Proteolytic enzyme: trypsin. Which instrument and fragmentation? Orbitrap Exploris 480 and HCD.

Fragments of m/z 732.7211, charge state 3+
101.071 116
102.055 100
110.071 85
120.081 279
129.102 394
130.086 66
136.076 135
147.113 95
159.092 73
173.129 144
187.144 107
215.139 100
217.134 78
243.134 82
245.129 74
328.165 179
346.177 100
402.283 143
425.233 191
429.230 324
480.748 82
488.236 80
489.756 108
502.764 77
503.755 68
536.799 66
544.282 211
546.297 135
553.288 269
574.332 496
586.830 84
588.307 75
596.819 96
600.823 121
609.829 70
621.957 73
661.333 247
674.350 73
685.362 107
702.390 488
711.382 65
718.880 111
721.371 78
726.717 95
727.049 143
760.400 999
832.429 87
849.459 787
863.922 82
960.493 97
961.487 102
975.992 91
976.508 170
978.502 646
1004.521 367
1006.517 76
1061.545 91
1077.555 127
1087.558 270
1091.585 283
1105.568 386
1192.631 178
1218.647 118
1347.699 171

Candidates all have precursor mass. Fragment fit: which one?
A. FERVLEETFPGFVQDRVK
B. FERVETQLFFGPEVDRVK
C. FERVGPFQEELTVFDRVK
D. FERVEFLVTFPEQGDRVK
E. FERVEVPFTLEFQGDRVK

Answer E: FERVEVPFTLEFQGDRVK. Matched fragment ions of the b and y series: 7 for A, 4 for B, 4 for C, 6 for D and 25 for E.

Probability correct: 99%
What each peak is: 760.40 -> b6, 849.46 -> y7, 978.50 -> y8, 574.33 -> y5, 702.39 -> y6, 129.10 -> y1-H2O, 1105.57 -> b9, 1004.52 -> b8, 429.23 -> b7²⁺, 1091.59 -> y9, 120.08 -> imm F, 1087.56 -> b9-H2O, 553.29 -> b9²⁺, 661.33 -> b5, 544.28 -> b9-H2O²⁺, 425.23 -> y7²⁺, 328.17 -> int. PFT-H2O, 1192.63 -> y10, 1347.70 -> b11, 727.05 -> parent-NH3³⁺, 402.28 -> y3, 546.30 -> y9²⁺, 600.82 -> b10-H2O²⁺, 1218.65 -> b10, 101.07 -> imm Q, 718.88 -> y12²⁺, 489.76 -> y8²⁺, 187.14 -> int. TL-CO, 685.36 -> y6-NH3, 102.06 -> imm E, 215.14 -> int. TL, 346.18 -> int. PFT, 960.49 -> y8-H2O, 596.82 -> y10²⁺, 726.72 -> parent-H2O³⁺, 147.11 -> y1, 975.99 -> b16²⁺, 832.43 -> y7-NH3, 480.75 -> y8-H2O²⁺, 243.13 -> int. LE, 217.13 -> int. PF-CO, 502.76 -> b8²⁺, 588.31 -> y10-NH3²⁺, 245.13 -> int. PF, 674.35 -> b11²⁺, 609.83 -> b10²⁺, 130.09 -> y1-NH3